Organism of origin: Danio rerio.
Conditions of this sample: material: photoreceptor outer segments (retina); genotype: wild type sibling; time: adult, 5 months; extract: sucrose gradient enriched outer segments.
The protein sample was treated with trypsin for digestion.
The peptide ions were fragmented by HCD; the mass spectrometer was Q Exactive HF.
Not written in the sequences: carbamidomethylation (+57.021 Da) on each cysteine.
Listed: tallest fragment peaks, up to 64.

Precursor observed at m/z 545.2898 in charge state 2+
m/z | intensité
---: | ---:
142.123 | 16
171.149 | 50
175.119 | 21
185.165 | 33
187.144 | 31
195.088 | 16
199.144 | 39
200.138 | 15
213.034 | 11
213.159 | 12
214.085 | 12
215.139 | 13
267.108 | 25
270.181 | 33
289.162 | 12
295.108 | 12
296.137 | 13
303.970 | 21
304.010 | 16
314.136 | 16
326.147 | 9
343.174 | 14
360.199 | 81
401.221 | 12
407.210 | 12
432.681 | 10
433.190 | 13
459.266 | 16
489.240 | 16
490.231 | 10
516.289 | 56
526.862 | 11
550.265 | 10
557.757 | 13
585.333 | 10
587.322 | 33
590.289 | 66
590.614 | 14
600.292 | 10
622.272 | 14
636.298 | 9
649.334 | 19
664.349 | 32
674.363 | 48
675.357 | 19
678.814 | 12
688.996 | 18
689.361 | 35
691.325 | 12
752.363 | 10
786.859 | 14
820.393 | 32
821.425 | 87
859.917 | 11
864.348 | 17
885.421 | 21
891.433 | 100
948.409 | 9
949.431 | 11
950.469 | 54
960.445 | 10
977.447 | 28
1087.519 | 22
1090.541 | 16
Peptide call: VVAMVTGERQ, high
Explained intensity: 27%
Bond coverage: 5 of 9
Taxon: Danio rerio
Order not fixed by the main ion series: G7-Q10
Explained peaks:
mz,ion
891.433,y8
590.289,y5
171.149,a2
199.144,b2
689.361,y6
270.181,b3
820.393,y7
489.240,y4
343.174,int. GER
401.221,b4
Probably co-isolated: LTGHHETSNIHEFSAGVANR (4+), giving y1 175.119, b2 215.139, y2 289.162, y3 360.199, y4 459.266, y5 516.289, y6 587.322, y8 821.425, y9 950.469, b9 977.447, y10 1087.519